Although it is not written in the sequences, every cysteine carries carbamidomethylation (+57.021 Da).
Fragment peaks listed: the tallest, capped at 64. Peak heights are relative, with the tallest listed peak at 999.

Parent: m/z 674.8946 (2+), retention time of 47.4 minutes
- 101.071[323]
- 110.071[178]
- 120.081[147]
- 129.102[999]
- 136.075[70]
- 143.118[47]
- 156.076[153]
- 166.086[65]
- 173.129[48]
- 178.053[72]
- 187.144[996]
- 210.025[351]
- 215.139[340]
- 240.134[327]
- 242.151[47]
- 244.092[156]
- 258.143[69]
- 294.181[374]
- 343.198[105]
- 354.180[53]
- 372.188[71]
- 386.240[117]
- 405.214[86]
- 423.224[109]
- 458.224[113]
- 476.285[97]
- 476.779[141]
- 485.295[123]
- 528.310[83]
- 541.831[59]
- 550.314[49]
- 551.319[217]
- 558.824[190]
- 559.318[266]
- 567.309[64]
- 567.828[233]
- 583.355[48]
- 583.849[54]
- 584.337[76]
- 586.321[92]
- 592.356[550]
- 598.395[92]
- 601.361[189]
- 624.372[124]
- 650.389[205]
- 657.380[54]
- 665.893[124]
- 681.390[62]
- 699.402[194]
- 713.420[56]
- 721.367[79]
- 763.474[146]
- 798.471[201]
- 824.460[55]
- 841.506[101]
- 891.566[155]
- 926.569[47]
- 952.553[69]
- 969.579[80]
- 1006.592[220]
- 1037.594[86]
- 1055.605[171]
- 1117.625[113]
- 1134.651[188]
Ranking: {"TLQDKIVKEKF": "99%"}
Theoretical neutral mass: 1347.7762 Da
Mass error: -1.2 ppm
Share of listed intensity explained: 68%
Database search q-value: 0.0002
Species: Homo sapiens
Precursor neutral mass: 1347.775 Da
Order taken from the database: none
Fragment ions: 101.071: imm. Q, 120.081: imm. F, 166.086: y1, 187.144: a2, 215.139: b2, 240.134: int(KE-H2O), 242.151: int(LQ), 244.092: int(QD), 258.143: int(KE), 294.181: y2, 343.198: b3, 372.188: int(QDK), 386.240: int(KEK), 405.214: y3-H2O, 423.224: y3, 458.224: b4, 528.310: b9^2+, 551.319: y4, 558.824: y9-H2O^2+, 559.318: y9-NH3^2+, 567.828: y9^2+, 583.355: b10-H2O^2+, 586.321: b5, 592.356: b10^2+, 624.372: y10^2+, 650.389: y5, 665.893: precursor-H2O^2+, 681.390: b6-H2O, 699.402: b6, 763.474: y6, 798.471: b7, 891.566: y7, 926.569: b8, 1006.592: y8, 1037.594: b9-H2O, 1055.605: b9, 1117.625: y9-NH3, 1134.651: y9

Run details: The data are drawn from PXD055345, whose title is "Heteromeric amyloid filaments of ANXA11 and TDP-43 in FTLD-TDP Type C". Sample origin: Homo sapiens. Digestion enzyme: chymotrypsin. The spectra come from Q Exactive Plus, and fragmentation was by HCD.